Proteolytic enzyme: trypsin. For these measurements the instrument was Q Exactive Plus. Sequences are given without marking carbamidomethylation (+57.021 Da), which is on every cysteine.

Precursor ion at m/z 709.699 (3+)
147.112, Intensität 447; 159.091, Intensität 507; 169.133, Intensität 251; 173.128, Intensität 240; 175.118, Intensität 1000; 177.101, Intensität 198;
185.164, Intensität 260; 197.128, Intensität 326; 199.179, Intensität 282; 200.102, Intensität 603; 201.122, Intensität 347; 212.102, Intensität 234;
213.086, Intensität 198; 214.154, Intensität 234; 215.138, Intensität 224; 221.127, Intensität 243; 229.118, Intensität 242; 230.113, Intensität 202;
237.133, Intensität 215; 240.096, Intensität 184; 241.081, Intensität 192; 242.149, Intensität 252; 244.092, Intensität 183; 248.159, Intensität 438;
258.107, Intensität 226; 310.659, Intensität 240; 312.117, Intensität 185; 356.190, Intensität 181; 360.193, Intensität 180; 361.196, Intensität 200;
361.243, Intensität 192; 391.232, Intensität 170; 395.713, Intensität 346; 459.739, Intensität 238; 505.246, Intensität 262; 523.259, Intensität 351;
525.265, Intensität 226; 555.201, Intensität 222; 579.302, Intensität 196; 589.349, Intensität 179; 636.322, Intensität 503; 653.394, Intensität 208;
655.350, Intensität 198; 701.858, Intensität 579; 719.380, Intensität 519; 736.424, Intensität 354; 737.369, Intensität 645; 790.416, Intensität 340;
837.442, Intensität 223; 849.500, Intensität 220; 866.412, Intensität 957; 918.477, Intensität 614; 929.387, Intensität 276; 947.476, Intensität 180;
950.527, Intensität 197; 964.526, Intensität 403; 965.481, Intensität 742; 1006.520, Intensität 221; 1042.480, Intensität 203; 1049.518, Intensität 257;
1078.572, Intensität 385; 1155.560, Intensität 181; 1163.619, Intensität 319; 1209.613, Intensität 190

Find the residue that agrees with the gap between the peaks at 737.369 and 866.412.
The residue mass of glutamate (E) is 129.043, which matches the gap of 129.043.

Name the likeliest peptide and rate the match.
  VHQASPVAQMLVETGFAWR [0.99]

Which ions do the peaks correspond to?
175.12 is y1, 361.20 is y2, 579.30 is y4, 636.32 is y5, 737.37 is y6, 866.41 is y7, 965.48 is y8, 1078.57 is y9, 1209.61 is y10, 237.13 is b2, 523.26 is b5, 310.66 is b6^2, 719.38 is b7, 360.19 is b7^2, 790.42 is b8, 395.71 is b8^2, 918.48 is b9, 459.74 is b9^2, 1049.52 is b10, 525.27 is b10^2, 947.48 is y8-H2O, 505.25 is b5-H2O, 169.13 is internal PV-CO, 197.13 is internal PV, 200.10 is internal QA, 201.12 is internal VE-CO, 229.12 is internal VE, 159.09 is W immonium